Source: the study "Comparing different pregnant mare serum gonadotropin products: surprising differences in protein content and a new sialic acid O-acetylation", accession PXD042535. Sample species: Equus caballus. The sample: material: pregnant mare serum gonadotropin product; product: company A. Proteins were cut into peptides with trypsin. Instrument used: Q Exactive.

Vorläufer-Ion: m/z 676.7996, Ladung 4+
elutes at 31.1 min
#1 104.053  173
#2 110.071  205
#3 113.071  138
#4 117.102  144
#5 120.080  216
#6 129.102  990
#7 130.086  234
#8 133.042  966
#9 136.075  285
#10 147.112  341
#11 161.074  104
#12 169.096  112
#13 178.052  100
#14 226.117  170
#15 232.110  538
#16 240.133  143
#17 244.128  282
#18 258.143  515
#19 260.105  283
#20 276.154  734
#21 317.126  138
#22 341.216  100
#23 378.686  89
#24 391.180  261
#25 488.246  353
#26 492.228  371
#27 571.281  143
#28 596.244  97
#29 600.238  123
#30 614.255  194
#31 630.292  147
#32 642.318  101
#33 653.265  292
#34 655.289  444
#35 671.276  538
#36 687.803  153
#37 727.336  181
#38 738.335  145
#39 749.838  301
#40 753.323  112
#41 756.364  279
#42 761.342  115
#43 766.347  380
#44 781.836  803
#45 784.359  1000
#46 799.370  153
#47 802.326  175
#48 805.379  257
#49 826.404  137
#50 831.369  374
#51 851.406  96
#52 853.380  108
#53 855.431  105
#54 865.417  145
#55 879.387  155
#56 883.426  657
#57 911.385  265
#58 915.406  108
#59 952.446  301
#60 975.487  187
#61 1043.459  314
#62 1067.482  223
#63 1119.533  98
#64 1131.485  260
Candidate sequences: {"EFH(+57.02)EAIVC(+57.02)VGMDKSEIM(+15.99)YTDEK": 0.45, "(+57.02)-EFHEAIVC(+57.02)VGMDKSEIM(+15.99)YTDEK": 0.15, "EFHE(+57.02)AIVC(+57.02)VGMDKSEIM(+15.99)YTDEK": 0.05, "E(+57.02)FHEAIVC(+57.02)VGMDKSEIM(+15.99)YTDEK": 0.05, "none of these": 0.30}
The doubt is over which residue is modified.
Precursor neutral mass: 2703.169 Da
Fragment matches, taking the likeliest candidate:
#1 104.053  173 <imm. M>
#2 110.071  205 <imm. H>
#3 113.071  138 <unknown>
#4 117.102  144 <unknown>
#5 120.080  216 <imm. F>
#6 129.102  990 <y1-H2O>
#7 130.086  234 <y1-NH3>
#8 133.042  966 <imm. C(cam)>
#9 136.075  285 <imm. Y>
#10 147.112  341 <y1>
#11 161.074  104 <unknown>
#12 169.096  112 <unknown>
#13 178.052  100 <unknown>
#14 226.117  170 <unknown>
#15 232.110  538 <int VC(+57.02)-CO>
#16 240.133  143 <unknown>
#17 244.128  282 <int DK>
#18 258.143  515 <y2-H2O>
#19 260.105  283 <int VC(+57.02)>
#20 276.154  734 <y2>
#21 317.126  138 <int C(+57.02)VG>
#22 341.216  100 <unknown>
#23 378.686  89 <unknown>
#24 391.180  261 <y3>
#25 488.246  353 <unknown>
#26 492.228  371 <y4>
#27 571.281  143 <unknown>
#28 596.244  97 <unknown>
#29 600.238  123 <b4>
#30 614.255  194 <unknown>
#31 630.292  147 <y10++>
#32 642.318  101 <unknown>
#33 653.265  292 <b5-H2O>
#34 655.289  444 <y5>
#35 671.276  538 <b5>
#36 687.803  153 <y11++>
#37 727.336  181 <unknown>
#38 738.335  145 <unknown>
#39 749.838  301 <y13-CH4SO++>
#40 753.323  112 <y12++>
#41 756.364  279 <a6>
#42 761.342  115 <unknown>
#43 766.347  380 <b6-H2O>
#44 781.836  803 <y13++>
#45 784.359  1000 <b6>
#46 799.370  153 <y14-CH4SO++>
#47 802.326  175 <y6>
#48 805.379  257 <unknown>
#49 826.404  137 <unknown>
#50 831.369  374 <y14++>
#51 851.406  96 <y7-CH4SO>
#52 853.380  108 <unknown>
#53 855.431  105 <a7>
#54 865.417  145 <b7-H2O>
#55 879.387  155 <y15-CH4SO++>
#56 883.426  657 <b7>
#57 911.385  265 <y15++>
#58 915.406  108 <y7>
#59 952.446  301 <unknown>
#60 975.487  187 <unknown>
#61 1043.459  314 <b8>
#62 1067.482  223 <y9-CH4SO>
#63 1119.533  98 <unknown>
#64 1131.485  260 <y9>